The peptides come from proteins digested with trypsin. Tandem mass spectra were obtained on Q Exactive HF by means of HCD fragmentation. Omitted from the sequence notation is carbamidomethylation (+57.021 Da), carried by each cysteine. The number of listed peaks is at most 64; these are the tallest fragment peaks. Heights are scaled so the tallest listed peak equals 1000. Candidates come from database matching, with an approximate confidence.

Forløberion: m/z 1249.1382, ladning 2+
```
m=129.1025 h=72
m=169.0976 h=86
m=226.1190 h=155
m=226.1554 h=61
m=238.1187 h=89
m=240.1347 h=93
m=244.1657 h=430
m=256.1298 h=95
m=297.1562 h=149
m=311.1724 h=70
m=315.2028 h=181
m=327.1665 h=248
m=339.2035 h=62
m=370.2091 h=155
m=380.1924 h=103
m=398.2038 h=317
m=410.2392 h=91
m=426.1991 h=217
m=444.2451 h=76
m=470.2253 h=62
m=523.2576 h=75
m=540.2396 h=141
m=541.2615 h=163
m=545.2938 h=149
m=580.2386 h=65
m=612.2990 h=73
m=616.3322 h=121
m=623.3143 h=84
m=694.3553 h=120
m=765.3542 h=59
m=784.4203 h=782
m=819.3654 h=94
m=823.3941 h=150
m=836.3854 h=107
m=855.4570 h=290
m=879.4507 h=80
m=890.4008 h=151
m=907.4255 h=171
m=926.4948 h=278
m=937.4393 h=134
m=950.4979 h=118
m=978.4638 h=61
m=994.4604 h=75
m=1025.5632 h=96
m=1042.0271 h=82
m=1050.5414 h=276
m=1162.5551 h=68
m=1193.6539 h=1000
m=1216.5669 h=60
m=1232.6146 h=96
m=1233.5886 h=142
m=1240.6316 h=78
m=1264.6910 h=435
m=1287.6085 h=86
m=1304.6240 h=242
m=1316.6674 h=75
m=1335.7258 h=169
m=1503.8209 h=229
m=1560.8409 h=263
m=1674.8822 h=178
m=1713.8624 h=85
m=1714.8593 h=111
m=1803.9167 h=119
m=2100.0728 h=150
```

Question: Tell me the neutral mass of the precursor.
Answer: It comes to 2496.262 Da, via (m/z − 1.00728) × 2.

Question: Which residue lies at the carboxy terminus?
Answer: K = lysine.

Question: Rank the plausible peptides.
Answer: PSAAAPQAENGPAAAPAVAAPAATEAPK (prob. 99%)

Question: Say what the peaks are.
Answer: y2 (244.1657), y3 (315.2028), y4 (444.2451), y5 (545.2938), y6 (616.3322), y8 (784.4203), y9 (855.4570), y10 (926.4948), y11 (1025.5632), y13 (1193.6539), y14 (1264.6910), y15 (1335.7258), y17 (1503.8209), y18 (1560.8409), y19 (1674.8822), y20 (1803.9167), y23 (2100.0728), y23^2+ (1050.5414), b3 (256.1298), b4 (327.1665), b5 (398.2038), b7 (623.3143), b8 (694.3553), b9 (823.3941), b10 (937.4393), b11 (994.4604), b13 (1162.5551), b14 (1233.5886), b15 (1304.6240), b20 (1713.8624), y1-18 (129.1025), y2-18 (226.1554), y23-17^2+ (1042.0271), b3-18 (238.1187), b5-18 (380.1924), b14-17 (1216.5669), b15-17 (1287.6085), a5 (370.2091), parent-17^2+ (1240.6316), internal-AP (169.0976), internal-PQ (226.1190), internal-AAP (240.1347), internal-APQ (297.1562), internal-AAAP (311.1724), internal-APAV (339.2035), internal-PAVAA (410.2392), internal-PQAE (426.1991), internal-PAATE (470.2253), internal-PQAEN (540.2396), internal-PAATEA (541.2615), b20 iso1 (1714.8593)

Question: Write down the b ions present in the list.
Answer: b3, b4, b5, b7, b8, b9, b10, b11, b13, b14, b15 and b20.